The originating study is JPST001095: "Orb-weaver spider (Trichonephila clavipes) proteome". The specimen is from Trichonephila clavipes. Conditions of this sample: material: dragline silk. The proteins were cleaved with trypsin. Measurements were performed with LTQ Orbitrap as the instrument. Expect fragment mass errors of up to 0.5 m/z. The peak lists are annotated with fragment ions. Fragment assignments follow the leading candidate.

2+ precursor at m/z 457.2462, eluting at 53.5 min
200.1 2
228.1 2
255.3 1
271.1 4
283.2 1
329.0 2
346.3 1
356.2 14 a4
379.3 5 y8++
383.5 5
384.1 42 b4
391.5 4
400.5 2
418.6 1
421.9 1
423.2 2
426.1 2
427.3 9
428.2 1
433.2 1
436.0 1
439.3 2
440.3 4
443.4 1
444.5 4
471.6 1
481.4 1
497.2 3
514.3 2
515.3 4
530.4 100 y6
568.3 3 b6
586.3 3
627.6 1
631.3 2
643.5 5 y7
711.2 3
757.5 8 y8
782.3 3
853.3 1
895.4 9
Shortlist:
  GVNIPSGGGR | 99%
Modifications: none; Elemental formula: C37H64N14O13; Error: +0.1 ppm; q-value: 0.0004; Organism: Trichonephila clavipes; Measured neutral mass: 912.478 Da; Order not shown by the fragments: G1-V2, P5-S6, G7-R10